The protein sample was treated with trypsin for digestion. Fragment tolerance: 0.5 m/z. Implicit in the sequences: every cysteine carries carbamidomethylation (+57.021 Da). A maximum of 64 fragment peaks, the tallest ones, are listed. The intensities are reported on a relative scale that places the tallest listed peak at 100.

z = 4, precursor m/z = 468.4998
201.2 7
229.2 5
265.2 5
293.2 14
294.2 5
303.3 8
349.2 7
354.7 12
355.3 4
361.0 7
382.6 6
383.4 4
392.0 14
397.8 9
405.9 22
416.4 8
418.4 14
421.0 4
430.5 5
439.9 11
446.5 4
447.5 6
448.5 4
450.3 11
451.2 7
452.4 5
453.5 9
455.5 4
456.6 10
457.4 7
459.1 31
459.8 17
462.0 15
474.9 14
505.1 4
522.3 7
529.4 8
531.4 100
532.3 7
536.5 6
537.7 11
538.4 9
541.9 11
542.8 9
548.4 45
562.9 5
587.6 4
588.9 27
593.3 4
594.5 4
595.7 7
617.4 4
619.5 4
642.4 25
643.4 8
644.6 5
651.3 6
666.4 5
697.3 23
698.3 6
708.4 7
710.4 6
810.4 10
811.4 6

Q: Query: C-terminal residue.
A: Residue: arginine (R).

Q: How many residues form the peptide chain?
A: Peptide length = 16 residues.

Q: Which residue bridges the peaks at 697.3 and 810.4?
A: Observed 113.1, residue mass 113.1, matched to leucine or isoleucine (L/I).

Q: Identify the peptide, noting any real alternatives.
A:
* DLKPENILLDDHGHVR [99%]

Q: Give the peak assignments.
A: 418.4 = y7++ | 474.9 = y8++ | 531.4 = y9++ | 354.7 = y9+++ | 548.4 = y14+++ | 229.2 = b2 | 697.3 = b6 | 810.4 = b7 | 405.9 = b7++ | 450.3 = y4-H2O | 453.5 = b8-H2O++ | 201.2 = a2 | 698.3 = b6 isotope | 811.4 = b7 isotope

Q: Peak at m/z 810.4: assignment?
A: Ion b7 is the peak at m/z 810.4: the first 7 residues (DLKPENI), charge 1+.

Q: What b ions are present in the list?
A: b2, b6 and b7.

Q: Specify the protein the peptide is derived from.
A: G protein-coupled receptor kinase (A0A8W8IP76), residues 314 to 329 (shared; other genes: 2).